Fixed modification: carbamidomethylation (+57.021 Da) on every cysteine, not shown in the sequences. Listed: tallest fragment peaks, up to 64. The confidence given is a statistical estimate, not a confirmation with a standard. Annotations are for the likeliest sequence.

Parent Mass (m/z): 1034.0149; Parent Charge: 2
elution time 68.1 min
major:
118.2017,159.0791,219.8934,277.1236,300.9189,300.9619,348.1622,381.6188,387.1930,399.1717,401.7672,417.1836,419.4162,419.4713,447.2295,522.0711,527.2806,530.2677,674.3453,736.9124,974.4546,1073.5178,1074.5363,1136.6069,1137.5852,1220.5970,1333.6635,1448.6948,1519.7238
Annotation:
159.0791: int. AS
277.1236: b2
348.1622: b3
387.1930: int. SLAD
417.1836: b4-H2O
447.2295: int. ADIF
527.2806: y5
530.2677: b5-H2O
674.3453: y6
974.4546: y9
1073.5178: y10
1220.5970: y11
1333.6635: y12
1448.6948: y13
1519.7238: y14
Best match: EFASLADIFVNDAFGAAH(ox)R
ID confidence: 70%

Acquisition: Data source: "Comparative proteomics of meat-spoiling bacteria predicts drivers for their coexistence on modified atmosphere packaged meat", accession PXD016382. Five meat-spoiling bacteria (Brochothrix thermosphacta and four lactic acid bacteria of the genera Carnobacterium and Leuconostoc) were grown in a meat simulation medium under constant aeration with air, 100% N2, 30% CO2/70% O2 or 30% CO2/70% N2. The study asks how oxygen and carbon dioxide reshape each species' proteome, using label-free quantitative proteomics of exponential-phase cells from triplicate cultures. Recorded for this sample: material: bacterial cells; medium: meat simulation medium; time: exponential growth phase. The digestion used trypsin. The instrument was Q Exactive HF-X, and the fragmentation method was HCD.